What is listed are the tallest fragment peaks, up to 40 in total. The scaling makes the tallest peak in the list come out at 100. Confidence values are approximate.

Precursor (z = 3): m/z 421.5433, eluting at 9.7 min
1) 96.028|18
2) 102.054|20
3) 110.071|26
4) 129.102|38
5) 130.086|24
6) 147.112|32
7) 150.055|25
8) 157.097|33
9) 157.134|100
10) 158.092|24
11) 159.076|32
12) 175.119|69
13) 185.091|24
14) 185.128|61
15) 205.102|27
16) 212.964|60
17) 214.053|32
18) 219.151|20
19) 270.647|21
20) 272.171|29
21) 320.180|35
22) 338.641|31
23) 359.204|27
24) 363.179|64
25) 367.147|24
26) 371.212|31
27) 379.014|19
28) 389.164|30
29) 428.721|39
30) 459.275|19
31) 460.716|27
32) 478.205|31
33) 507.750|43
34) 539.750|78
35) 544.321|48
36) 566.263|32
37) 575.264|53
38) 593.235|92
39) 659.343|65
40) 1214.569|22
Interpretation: IASANM(ox)DGKSPR
Confidence: 0.99
Could also be: none
Mods: oxidation on M6; Calculated mass: 1261.6085 Da; Precursor error: -0.3 ppm; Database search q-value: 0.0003; Residues the ladder does not order: S3-A4, N5-M6, G8-K9
What each peak is: 157.097: internal SP-CO, 157.134: a2, 158.092: y1-NH3, 159.076: internal AS, 175.119: y1, 185.091: internal SP, 185.128: b2, 272.171: y2, 359.204: y3, 460.716: y8++, 507.750: y10-CH4SO++, 539.750: y10++, 544.321: y5, 566.263: y11-H2O++, 575.264: y11++, 659.343: y6

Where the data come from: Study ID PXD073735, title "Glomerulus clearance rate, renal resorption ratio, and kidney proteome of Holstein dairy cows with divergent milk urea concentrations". Origin (species): Bos taurus. The sample: strain: German Holstein; material: kidney cortex and medulla; medium: total mixed ration, 15% crude protein. The digest was prepared with trypsin. For these measurements the instrument was Q Exactive HF.